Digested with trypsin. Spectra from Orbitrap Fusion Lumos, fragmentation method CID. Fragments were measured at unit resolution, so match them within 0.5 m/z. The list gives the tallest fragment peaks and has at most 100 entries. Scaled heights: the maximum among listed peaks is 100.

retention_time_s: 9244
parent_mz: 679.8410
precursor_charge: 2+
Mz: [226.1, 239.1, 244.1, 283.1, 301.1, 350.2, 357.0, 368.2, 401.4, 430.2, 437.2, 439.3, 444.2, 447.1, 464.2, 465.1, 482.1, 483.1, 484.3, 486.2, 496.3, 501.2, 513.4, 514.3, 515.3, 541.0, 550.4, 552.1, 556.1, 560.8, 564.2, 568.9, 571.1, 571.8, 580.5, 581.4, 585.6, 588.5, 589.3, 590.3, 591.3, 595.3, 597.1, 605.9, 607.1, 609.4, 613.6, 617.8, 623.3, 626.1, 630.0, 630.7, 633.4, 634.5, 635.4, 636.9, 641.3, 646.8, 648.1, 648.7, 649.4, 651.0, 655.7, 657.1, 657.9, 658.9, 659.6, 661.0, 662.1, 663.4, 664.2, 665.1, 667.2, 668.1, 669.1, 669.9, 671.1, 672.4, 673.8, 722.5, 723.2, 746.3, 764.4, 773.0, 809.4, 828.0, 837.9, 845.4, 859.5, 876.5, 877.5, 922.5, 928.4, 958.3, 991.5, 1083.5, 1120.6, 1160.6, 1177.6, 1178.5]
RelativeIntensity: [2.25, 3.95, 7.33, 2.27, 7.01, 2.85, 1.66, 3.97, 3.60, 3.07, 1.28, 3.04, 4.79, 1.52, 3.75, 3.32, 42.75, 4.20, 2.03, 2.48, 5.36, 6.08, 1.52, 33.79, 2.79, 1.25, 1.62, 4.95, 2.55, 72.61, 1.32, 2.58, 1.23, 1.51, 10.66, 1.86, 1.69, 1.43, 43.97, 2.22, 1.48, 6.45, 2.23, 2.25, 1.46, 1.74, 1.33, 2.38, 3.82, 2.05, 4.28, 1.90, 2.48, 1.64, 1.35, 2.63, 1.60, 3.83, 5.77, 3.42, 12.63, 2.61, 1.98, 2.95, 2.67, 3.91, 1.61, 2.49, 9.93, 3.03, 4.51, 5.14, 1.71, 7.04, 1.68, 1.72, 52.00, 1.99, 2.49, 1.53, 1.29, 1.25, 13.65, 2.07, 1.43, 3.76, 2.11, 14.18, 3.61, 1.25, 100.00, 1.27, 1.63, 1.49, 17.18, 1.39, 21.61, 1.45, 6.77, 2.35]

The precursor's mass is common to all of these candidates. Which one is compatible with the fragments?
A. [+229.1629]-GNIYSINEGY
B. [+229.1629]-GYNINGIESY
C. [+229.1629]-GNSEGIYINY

A fits best.

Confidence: high, 99%
Peaks accounted for: 239.1 is y2+, 350.2 is y3-H2O+, 368.2 is y3+, 401.4 is b2+, 464.2 is y4-H2O+, 482.1 is y4+, 483.1 is y4+ M+1, 486.2 is a3+, 496.3 is b3-H2O+, 514.3 is b3+, 515.3 is b3+ M+1, 595.3 is y5+, 649.4 is a4+, 664.2 is y6-H2O+, 671.1 is parent-H2O++, 764.4 is b5+, 845.4 is y7+, 859.5 is b6-H2O+, 877.5 is b6+, 991.5 is b7+, 1120.6 is b8+, 1177.6 is b9+, 1178.5 is b9+ M+1